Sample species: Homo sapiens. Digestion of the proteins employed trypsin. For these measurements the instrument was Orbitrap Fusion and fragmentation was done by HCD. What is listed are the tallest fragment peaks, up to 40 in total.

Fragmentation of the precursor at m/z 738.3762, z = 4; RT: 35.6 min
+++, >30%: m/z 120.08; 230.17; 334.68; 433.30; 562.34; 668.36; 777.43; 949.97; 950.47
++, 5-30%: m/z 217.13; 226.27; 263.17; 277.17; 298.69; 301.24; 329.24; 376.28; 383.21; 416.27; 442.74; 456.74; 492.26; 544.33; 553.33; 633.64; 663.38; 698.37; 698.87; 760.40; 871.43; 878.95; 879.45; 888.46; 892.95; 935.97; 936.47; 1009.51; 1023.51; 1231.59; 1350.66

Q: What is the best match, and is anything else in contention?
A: (tmt)-VSHDPFAQQRPYENFQNTEGK(tmt) (confidence 0.99)

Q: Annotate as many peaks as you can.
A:
F immonium: 120.08
intact tag: 230.17
b3^2: 277.17
a1: 301.24
b1: 329.24
b4^2: 334.68
y1: 376.28
b5^2: 383.21
b2: 416.27
y2: 433.30
b6^2: 456.74
b7^2: 492.26
y3-H2O: 544.33
b3: 553.33
y3: 562.34
y4: 663.38
b4: 668.36
b10^2: 698.37
b10^2+i: 698.87
y5-NH3: 760.40
y5: 777.43
y6-NH3: 888.46
b13^2: 892.95
b14^2: 949.97
b14^2+i: 950.47
b15^2: 1023.51

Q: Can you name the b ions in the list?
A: b1, b2, b3, b4, b5, b6, b7, b10, b13, b14 and b15.